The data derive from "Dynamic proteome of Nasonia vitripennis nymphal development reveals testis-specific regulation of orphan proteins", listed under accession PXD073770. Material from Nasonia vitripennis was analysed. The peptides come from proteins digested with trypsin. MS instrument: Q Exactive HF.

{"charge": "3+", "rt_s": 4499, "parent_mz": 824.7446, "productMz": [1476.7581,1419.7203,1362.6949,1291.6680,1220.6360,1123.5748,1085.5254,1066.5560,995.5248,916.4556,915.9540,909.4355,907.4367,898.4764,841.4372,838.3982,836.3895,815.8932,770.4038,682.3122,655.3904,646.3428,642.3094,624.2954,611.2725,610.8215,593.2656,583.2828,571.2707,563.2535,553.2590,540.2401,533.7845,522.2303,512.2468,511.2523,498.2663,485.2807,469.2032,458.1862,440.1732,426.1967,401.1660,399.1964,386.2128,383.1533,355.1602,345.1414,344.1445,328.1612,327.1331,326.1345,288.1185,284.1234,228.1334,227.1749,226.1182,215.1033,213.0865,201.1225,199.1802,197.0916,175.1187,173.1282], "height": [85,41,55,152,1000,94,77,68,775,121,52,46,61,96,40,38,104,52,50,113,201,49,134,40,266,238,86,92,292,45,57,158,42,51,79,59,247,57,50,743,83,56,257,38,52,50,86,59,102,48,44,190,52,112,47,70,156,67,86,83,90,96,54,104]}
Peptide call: [+42.0106]-ATEGGLAPDAAGGAAPGAPGADGIVGGPR, probability 99%
PTMs: acetylation on the N-terminus | Matched intensity: 79% | Cleavages seen: 21 of 28 | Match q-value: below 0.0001 | Neutral mass: 2471.212 Da
Peak labels: 175.1187 y1 | 197.0916 b2-H2O | 213.0865 int(PD) | 215.1033 b2 | 226.1182 int(APG) | 228.1334 int(GGL) | 284.1234 int(APD) | 288.1185 int(TEG) | 326.1345 b3-H2O | 344.1445 b3 | 345.1414 int(TEGG) | 355.1602 int(APDA) | 383.1533 b4-H2O | 386.2128 y4 | 401.1660 b4 | 440.1732 b5-H2O | 458.1862 b5 | 469.2032 int(PDAAGG) | 485.2807 y5 | 498.2663 y11(2+) | 511.2523 int(PGADGI) | 533.7845 y12(2+) | 553.2590 b6-H2O | 571.2707 b6 | 610.8215 y14(2+) | 624.2954 b7-H2O | 642.3094 b7 | 646.3428 y15(2+) | 655.3904 y7 | 770.4038 y8 | 836.3895 b9-H2O | 841.4372 y9 | 898.4764 y10 | 907.4367 y22-NH3(2+) | 915.9540 y22(2+) | 995.5248 y11 | 1066.5560 y12 | 1123.5748 y13 | 1220.6360 y14 | 1291.6680 y15 | 1362.6949 y16 | 1419.7203 y17 | 1476.7581 y18